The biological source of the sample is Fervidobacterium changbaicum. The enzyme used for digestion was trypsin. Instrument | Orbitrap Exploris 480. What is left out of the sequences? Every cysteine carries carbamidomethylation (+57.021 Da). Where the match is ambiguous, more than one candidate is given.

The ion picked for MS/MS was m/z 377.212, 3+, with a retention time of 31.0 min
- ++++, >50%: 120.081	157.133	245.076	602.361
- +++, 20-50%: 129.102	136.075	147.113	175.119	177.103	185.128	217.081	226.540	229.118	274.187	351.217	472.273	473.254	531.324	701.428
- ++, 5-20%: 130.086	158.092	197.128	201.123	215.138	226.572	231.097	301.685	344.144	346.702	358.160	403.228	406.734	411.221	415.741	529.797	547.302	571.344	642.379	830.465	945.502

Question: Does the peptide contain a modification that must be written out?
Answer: No modification to report.

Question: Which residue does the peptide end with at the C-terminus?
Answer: That is arginine (R).

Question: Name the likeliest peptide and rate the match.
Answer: ALDEVAKEVR (near certain)

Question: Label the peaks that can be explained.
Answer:
175.119  y1
274.187  y2
403.228  y3
531.324  y4
602.361  y5
301.685  y5 2+
701.428  y6
351.217  y6 2+
830.465  y7
415.741  y7 2+
945.502  y8
473.254  y8 2+
529.797  y9 2+
185.128  b2
158.092  y1-NH3
406.734  y7-H2O 2+
157.133  a2
201.123  internal LD-CO
217.081  internal DE-CO
229.118  internal LD
245.076  internal DE
344.144  internal DEV
358.160  internal LDE